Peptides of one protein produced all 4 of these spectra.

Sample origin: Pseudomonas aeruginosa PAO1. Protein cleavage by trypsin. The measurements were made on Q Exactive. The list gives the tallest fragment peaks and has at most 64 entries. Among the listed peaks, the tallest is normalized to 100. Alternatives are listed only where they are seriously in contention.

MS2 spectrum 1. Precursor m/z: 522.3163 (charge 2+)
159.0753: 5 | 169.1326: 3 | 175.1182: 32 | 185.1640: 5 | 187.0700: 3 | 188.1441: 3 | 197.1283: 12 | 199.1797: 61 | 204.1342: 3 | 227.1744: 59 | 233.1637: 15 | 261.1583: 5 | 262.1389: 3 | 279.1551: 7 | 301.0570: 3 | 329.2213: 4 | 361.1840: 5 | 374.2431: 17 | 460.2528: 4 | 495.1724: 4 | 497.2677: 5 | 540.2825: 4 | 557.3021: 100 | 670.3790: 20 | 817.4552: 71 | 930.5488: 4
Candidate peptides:
1) LLFLPVADR (99%)
Peak identities: y1 (175.1182), y3 (361.1840), y4 (460.2528), y5 (557.3021), y5++ (279.1551), y6 (670.3790), y7 (817.4552), y8 (930.5488), b2 (227.1744), b3 (374.2431), y5-NH3 (540.2825), a2 (199.1797), int AD-CO (159.0753), int PV-CO (169.1326), int AD (187.0700), int PV (197.1283), int LF-CO (233.1637), int LF (261.1583)

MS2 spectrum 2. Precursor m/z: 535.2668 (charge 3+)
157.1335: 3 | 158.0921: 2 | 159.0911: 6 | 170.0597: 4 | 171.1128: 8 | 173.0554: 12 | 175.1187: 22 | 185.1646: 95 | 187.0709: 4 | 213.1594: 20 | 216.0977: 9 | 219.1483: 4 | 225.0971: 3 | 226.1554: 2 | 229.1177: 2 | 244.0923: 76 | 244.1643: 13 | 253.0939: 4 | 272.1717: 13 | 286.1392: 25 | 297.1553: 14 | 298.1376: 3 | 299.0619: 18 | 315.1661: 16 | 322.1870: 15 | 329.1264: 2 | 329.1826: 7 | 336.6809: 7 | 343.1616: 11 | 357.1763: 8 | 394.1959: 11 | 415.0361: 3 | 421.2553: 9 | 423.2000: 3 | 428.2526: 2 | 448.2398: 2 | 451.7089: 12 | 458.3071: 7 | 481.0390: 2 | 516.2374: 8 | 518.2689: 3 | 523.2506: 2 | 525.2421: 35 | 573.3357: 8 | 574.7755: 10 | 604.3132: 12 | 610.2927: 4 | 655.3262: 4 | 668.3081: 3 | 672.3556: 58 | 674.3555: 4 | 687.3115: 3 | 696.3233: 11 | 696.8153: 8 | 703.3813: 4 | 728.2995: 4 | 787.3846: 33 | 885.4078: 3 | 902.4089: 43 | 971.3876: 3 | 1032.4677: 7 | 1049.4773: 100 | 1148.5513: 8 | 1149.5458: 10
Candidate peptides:
1) VLGDAVFDDHNVFR (99%)
Peak identities: y1 (175.1187), y2 (322.1870), y3 (421.2553), y5 (672.3556), y5++ (336.6809), y6 (787.3846), y6++ (394.1959), y7 (902.4089), y7++ (451.7089), y8 (1049.4773), y8++ (525.2421), y9 (1148.5513), y9++ (574.7755), y10++ (610.2927), y12++ (696.3233), b2 (213.1594), y1-NH3 (158.0921), y4-NH3 (518.2689), y5-NH3 (655.3262), y8-H2O++ (516.2374), y12-H2O++ (687.3115), a2 (185.1646), int LG (171.1128), int GD (173.0554), int DA (187.0709), int DH-CO (225.0971), int GDA (244.0923), int DH (253.0939), int LGD (286.1392), int GDAV (343.1616), int LGDA (357.1763), y9 M+1 (1149.5458)

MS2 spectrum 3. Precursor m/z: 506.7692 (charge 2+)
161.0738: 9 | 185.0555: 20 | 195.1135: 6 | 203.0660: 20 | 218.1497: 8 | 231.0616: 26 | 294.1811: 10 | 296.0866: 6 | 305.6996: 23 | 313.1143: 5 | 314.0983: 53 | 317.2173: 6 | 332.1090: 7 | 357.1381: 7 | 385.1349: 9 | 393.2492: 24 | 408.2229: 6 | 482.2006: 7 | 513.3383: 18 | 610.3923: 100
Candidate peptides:
1) DDTAPPVVAK (99%)
Peak identities: y2 (218.1497), y3 (317.2173), y5 (513.3383), y6 (610.3923), y6++ (305.6996), b2 (231.0616), b3 (332.1090), b3-H2O (314.0983), b4-H2O (385.1349), a2 (203.0660), int PP (195.1135), int PPV (294.1811), int PPVV (393.2492)

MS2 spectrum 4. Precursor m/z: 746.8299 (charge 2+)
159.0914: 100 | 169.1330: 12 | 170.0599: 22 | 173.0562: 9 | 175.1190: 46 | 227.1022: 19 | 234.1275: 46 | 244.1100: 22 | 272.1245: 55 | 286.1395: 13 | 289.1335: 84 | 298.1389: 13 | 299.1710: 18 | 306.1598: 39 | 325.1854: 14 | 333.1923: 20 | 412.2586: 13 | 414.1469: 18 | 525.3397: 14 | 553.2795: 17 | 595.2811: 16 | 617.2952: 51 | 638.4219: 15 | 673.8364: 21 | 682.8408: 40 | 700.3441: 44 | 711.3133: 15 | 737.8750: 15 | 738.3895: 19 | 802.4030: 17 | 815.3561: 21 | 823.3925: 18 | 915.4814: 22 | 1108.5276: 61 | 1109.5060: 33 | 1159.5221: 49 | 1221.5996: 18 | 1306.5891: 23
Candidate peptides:
1) WFDTQDFGYWK (99%)
Peak identities: y2 (333.1923), y4 (553.2795), y5 (700.3441), y6 (815.3561), y9 (1159.5221), y10 (1306.5891), a2 (306.1598), immonium W (159.0914)

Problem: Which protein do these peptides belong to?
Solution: site-specific DNA-methyltransferase (adenine-specific) (PA2735, Q9I0A7).

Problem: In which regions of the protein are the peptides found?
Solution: LLFLPVADR (214-222), WFDTQDFGYWK (500-510), VLGDAVFDDHNVFR (621-634), DDTAPPVVAK (664-673).

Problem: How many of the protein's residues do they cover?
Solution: Coverage = 44/792 residues = 6%.